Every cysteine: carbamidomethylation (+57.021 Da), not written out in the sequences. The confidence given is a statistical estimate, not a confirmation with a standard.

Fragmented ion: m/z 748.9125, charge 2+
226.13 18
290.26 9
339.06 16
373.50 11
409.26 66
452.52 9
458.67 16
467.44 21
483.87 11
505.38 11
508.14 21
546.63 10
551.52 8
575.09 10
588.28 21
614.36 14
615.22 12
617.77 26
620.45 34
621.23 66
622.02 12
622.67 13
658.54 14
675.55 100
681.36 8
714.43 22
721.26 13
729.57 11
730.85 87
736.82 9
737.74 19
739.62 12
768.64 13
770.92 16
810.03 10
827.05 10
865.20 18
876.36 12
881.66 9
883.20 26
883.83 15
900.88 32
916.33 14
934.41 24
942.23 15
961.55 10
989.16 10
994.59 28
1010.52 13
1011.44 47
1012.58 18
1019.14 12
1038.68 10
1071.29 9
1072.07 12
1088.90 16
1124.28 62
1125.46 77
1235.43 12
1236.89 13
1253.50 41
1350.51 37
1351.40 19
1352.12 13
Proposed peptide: FPQIQFDLVFDK (99%)
Modifications: none | Theoretical neutral mass: 1495.7711 Da | Explained intensity: 35% | Bond coverage: 9 of 11 | Neutral mass: 1495.810 Da | Residues the ladder does not order: P2-Q3, F6-D7
Identified fragments: 409.26 [y3], 508.14 [y4], 621.23 [y5], 883.20 [y7], 1011.44 [y8], 1124.28 [y9], 675.55 [y11++], 876.36 [b7], 1235.43 [b10], 1350.51 [b11], 739.62 [p-H2O++], 1012.58 [y8 M+1], 1351.40 [b11 M+1]

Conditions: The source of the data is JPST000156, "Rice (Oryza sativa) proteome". The sample material stems from Oryza sativa. Conditions of this sample: material: undifferentiated cultured cells; extract: tryptic digest; fraction: SCX fraction 5. Protease for the digest: trypsin. Which instrument? LTQ Orbitrap. Fragment masses are of low resolution, good to about 0.5 m/z.